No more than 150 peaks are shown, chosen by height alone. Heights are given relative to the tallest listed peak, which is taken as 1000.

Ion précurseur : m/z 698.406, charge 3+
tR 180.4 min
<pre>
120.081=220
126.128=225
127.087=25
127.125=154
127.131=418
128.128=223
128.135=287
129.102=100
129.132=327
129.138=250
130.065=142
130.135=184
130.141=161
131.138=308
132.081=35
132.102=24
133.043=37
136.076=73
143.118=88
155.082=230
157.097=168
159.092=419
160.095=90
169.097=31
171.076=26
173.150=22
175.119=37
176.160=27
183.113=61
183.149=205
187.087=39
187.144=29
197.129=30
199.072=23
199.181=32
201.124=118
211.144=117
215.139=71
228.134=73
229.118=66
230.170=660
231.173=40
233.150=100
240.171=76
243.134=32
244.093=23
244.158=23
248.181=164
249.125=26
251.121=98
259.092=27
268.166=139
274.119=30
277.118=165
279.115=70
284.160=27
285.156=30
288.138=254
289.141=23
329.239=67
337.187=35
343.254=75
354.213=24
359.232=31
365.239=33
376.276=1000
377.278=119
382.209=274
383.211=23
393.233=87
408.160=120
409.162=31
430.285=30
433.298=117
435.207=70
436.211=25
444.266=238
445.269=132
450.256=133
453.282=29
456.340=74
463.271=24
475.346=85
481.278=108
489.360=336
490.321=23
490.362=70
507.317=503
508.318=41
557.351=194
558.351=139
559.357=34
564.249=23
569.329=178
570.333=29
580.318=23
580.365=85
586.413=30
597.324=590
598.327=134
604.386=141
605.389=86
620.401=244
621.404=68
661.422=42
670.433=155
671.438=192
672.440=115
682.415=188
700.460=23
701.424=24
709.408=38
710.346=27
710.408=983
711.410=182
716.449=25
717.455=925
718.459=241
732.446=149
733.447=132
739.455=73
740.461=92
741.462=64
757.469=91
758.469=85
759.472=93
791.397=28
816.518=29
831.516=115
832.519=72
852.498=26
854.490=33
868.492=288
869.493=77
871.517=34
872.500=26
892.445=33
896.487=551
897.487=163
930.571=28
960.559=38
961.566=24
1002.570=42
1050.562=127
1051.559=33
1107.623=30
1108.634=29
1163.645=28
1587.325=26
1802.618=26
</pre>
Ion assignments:
- 376.276: y1
- 507.317: y2
- 620.401: y3
- 717.455: y4
- 359.232: y4²⁺
- 816.518: y5
- 930.571: y6
- 393.233: b1
- 450.256: b2
- 597.324: b3
- 710.408: b4
- 896.487: b5
- 1050.562: b7
- 1163.645: b8
- 365.239: a1
- 569.329: a3
- 682.415: a4
- 868.492: a5
- 127.087: PG-CO internal
- 155.082: PG internal
- 183.149: PL-CO internal
- 197.129: VP internal
- 211.144: PL internal
- 228.134: LN internal
- 268.166: PGL internal
- 285.156: GLN internal
- 382.209: PGLN internal
- 481.278: PGLNV internal
- 120.081: F immonium
- 136.076: Y immonium
- 159.092: W immonium
- 230.170: cleaved tag
- 126.128: tag reporter
- 127.125: tag reporter
- 127.131: tag reporter
- 128.128: tag reporter
- 128.135: tag reporter
- 129.132: tag reporter
- 129.138: tag reporter
- 130.135: tag reporter
- 130.141: tag reporter
- 131.138: tag reporter
- 160.095: W immonium 13C
- 231.173: cleaved tag 13C
- 377.278: y1 13C
- 383.211: PGLN internal 13C
- 508.318: y2 13C
- 570.333: a3 13C
- 598.327: b3 13C
- 621.404: y3 13C
- 711.410: b4 13C
- 718.459: y4 13C
- 869.493: a5 13C
- 897.487: b5 13C
- 1051.559: b7 13C
What it could be:
1) (+229.16)-YGFLWPGLNVPLMK(+229.16) (confidence 0.99)
PTMs: a TMT 6/10/11-plex tag on the N-terminus and a TMT 6/10/11-plex tag on K14; Molecular formula: C97[13C]8H159N19[15N]2O21S; Explained intensity: 65%; Cleavages seen: 12 of 13; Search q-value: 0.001; Protein match: Small ribosomal subunit protein uS5m (MRPS5, P82675); Location: 137-150; Observed mass: 2092.196 Da

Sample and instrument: The sample was prepared from Homo sapiens. Recorded for this sample: material: lung tissue; clinical group: never-smoker lung adenocarcinoma without EGFR or ALK alteration; extract: tryptic peptides, high-pH reversed-phase fraction, global proteome; fraction: 12. Enzymatic digestion was performed using trypsin. Instrument = Q Exactive; fragmentation = HCD.